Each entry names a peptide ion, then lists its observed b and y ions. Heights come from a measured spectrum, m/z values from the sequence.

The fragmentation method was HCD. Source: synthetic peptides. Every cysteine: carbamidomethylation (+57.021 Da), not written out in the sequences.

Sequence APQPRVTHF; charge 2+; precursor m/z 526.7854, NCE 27
[166.086,15] (y1)
[169.097,15] (b2)
[297.156,8] (b3)
[303.145,20] (y2)
[404.193,4] (y3)
[442.741,24] (y7++)
[444.246,85] (b8++)
[491.267,100] (y8++)
[649.378,8] (b6)
[750.426,29] (b7)
[756.415,93] (y6)
[884.474,29] (y7)
[887.485,10] (b8)

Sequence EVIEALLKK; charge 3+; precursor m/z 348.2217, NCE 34
[147.113,63] (y1)
[194.650,2] (y3++)
[229.118,6] (b2)
[251.192,12] (y4++)
[275.208,100] (y2)
[286.710,9] (y5++)
[351.231,3] (y6++)
[388.292,74] (y3)
[407.773,7] (y7++)
[501.376,37] (y4)
[572.413,78] (y5)
[701.456,76] (y6)
[814.540,3] (y7)

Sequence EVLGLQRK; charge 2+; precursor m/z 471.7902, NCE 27
[147.113,3] (y1)
[229.118,50] (b2)
[272.682,2] (y4++)
[301.193,17] (y5++)
[303.214,5] (y2)
[342.202,4] (b3)
[357.735,100] (y6++)
[399.224,3] (b4)
[407.269,17] (y7++)
[431.272,22] (y3)
[512.308,1] (b5)
[544.357,13] (y4)
[601.378,84] (y5)
[714.462,74] (y6)
[796.468,4] (b7)
[813.531,1] (y7)

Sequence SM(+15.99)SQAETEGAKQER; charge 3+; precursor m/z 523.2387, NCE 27
[175.119,2] (y1)
[235.075,17] (b2)
[304.162,1] (y2)
[322.107,2] (b3)
[344.690,3] (y6++)
[409.212,1] (y7++)
[432.220,2] (y3)
[450.165,1] (b4)
[459.736,4] (y8++)
[521.202,1] (b5)
[524.257,7] (y9++)
[559.775,20] (y10++)
[623.805,11] (y11++)
[632.777,1] (b12++)
[667.321,100] (y12++)
[688.374,4] (y6)
[740.838,2] (y13++)
[817.416,2] (y7)
[918.464,3] (y8)
[1047.506,1] (y9)
[1118.544,2] (y10)

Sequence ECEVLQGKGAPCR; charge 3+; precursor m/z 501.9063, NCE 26
[175.119,1] (y1)
[216.605,3] (y3++)
[290.081,5] (b2)
[344.682,2] (y6++)
[373.192,20] (y7++)
[419.123,1] (b3)
[432.202,14] (y3)
[437.222,30] (y8++)
[493.764,100] (y9++)
[501.240,4] (b9++)
[503.239,1] (y4)
[518.192,1] (b4)
[543.298,50] (y10++)
[560.261,13] (y5)
[607.819,83] (y11++)
[687.834,6] (y12++)
[688.356,4] (y6)
[745.377,6] (y7)
[873.436,1] (y8)
[986.520,1] (y9)

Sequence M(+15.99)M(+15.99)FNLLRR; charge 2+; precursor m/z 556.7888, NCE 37
[175.119,100] (y1)
[279.198,6] (y4++)
[295.078,8] (b2)
[331.220,6] (y2)
[336.219,8] (y5++)
[409.753,41] (y6++)
[444.304,8] (y3)
[483.271,13] (y7++)
[671.431,10] (y5)
[818.500,12] (y6)

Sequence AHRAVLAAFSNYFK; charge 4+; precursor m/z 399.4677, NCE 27
[147.113,26] (y1)
[268.159,9] (b5++)
[286.147,10] (y4++)
[294.181,25] (y2)
[324.701,34] (b6++)
[360.219,100] (b7++)
[395.738,98] (b8++)
[457.245,15] (y3)
[469.272,23] (b9++)
[535.310,14] (b5)
[571.287,22] (y4)
[648.394,21] (b6)
[658.320,28] (y5)
[719.431,40] (b7)
[790.468,34] (b8)

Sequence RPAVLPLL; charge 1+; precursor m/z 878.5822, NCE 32
[254.161,100] (b2)
[342.239,67] (y3)
[424.267,41] (b4)
[455.323,33] (y4)
[537.351,91] (b5)
[722.481,28] (y7)
[747.488,87] (b7)

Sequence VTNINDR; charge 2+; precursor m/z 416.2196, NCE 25
[175.119,30] (y1)
[201.123,27] (b2)
[404.189,26] (y3)
[517.273,15] (y4)
[631.316,100] (y5)
[732.363,47] (y6)

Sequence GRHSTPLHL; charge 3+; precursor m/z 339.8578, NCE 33
[132.102,11] (y1)
[176.098,37] (b3++)
[214.130,60] (b2)
[219.614,14] (b4++)
[240.152,7] (y4++)
[269.161,100] (y2)
[270.138,5] (b5++)
[318.664,7] (b6++)
[351.189,58] (b3)
[375.206,1] (b7++)
[382.245,14] (y3)
[438.221,12] (b4)
[479.298,15] (y4)
[539.268,23] (b5)
[580.345,1] (y5)
[636.321,1] (b6)
[749.405,9] (b7)

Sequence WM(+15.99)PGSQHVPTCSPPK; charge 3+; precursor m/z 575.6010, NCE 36
[147.113,9] (y1)
[171.113,2] (y3++)
[244.166,26] (y2)
[334.122,19] (b2)
[341.218,89] (y3)
[393.694,6] (y7++)
[420.677,6] (b7++)
[428.250,12] (y4)
[575.787,2] (y10++)
[588.281,11] (y5)
[647.814,3] (y12++)
[689.329,7] (y6)
[696.340,18] (y13++)
[703.287,4] (b6)
[769.858,2] (y14++)
[786.381,100] (y7)
[885.450,14] (y8)
[1022.509,9] (y9)
[1294.621,2] (y12)